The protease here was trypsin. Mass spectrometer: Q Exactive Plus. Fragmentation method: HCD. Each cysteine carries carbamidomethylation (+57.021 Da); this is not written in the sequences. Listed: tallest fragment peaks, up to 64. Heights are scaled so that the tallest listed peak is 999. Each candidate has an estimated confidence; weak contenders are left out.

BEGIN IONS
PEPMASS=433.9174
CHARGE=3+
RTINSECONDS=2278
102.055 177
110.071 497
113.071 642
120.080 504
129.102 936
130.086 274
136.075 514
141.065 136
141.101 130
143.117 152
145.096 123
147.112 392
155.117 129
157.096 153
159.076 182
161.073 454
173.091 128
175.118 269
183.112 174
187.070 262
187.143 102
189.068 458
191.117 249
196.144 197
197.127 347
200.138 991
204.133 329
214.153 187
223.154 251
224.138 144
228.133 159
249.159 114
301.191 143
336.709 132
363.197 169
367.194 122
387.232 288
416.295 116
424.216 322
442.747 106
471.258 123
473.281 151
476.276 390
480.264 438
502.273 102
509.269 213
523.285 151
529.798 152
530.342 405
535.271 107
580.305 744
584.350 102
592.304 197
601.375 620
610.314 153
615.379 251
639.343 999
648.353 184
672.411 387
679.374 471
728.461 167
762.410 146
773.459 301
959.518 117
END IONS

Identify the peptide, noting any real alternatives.
QLVGETAANIRK
Chance of being right: 99%

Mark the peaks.
102.055: imm(E)
129.102: y1-18
130.086: y1-17
147.112: y1
200.138: y3-17^2+
214.153: a2
224.138: b2-18
301.191: y5^2+
336.709: y6^2+
387.232: y7^2+
416.295: y3
442.747: y8-18^2+
471.258: y9-18^2+
480.264: y9^2+
509.269: b5-18
529.798: y10^2+
530.342: y4
584.350: y5-17
601.375: y5
610.314: b6-18
672.411: y6
773.459: y7
959.518: y9
Probable second peptide in the scan: GMVGVGYGK, charge 2, m/z 434.22; its peaks: b2 189.068, y2 204.133, y3 367.194, y4 424.216, y5 523.285, y6 580.305, y7 679.374